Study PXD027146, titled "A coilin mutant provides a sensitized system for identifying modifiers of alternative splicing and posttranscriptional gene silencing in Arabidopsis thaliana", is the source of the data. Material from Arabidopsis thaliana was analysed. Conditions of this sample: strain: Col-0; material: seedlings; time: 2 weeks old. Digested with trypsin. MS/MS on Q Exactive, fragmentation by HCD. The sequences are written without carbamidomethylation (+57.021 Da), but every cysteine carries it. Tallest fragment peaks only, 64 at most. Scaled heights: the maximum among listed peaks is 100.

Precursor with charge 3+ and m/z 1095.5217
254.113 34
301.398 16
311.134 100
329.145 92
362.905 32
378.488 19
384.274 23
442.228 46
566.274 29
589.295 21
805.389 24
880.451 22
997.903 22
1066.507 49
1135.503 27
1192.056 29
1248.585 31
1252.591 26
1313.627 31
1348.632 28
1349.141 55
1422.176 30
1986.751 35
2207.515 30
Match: [Acetyl]-AGTGLFAEILDGEVYKYYADGEWKTSSSGK - 90%
Modified residues: acetylation on the N-terminus | Chemical formula: C149H218N34O50 | Error: -3.9 ppm | Bond coverage: 10 of 29
Annotated peaks: 254.113: b3-H2O, 311.134: b4-H2O, 329.145: b4, 442.228: b5, 566.274: y6, 589.295: b6, 880.451: y8, 1066.507: y10, 1135.503: y20(2+), 1192.056: y21(2+), 1248.585: y22(2+), 1252.591: y12, 1348.632: y24(2+), 1349.141: y24(2+) iso1, 1422.176: y25(2+)